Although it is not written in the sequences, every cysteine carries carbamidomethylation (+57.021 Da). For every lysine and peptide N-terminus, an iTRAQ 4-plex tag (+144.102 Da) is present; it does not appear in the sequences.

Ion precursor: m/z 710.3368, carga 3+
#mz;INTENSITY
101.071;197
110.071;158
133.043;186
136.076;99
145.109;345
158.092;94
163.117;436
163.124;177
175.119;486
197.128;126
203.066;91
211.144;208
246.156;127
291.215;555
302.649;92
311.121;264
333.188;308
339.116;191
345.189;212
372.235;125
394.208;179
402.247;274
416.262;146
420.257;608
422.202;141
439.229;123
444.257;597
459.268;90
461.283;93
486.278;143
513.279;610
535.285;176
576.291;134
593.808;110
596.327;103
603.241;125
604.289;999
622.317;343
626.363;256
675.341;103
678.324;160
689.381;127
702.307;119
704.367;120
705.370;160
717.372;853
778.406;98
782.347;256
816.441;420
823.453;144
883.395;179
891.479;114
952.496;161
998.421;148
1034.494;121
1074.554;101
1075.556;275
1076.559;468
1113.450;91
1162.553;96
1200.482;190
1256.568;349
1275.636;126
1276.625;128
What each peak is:
ion	m/z
immonium C(cam)	133.043
whole tag	145.109
int SD	203.066
a1	246.156
y1	291.215
b2	345.189
y2-H2O	402.247
a3	416.262
y2	420.257
b3	444.257
int CIVL	486.278
y3	535.285
a4	576.291
b4	604.289
y4	622.317
a5	689.381
b5	717.372
y5	782.347
b6	816.441
y6	883.395
y7	998.421
y8	1113.450
y9	1200.482
First choice: EAVCIVLSDDTCSDEK (confident, 99%)
Molecular formula: C81[13C]6H145N21[15N]2O34S2
Monoisotopic mass: 2127.9908 Da
Error: -1.0 ppm
Share of listed intensity explained: 49%
Residues whose order the peaks leave open: E1-A2

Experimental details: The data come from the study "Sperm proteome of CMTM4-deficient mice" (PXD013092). The sample originates from Mus musculus. Conditions of this sample: material: sperm; itraq mix: Cmtm4 knockout and wild type. The digestion used trypsin. Mass spectrometer used: Q Exactive.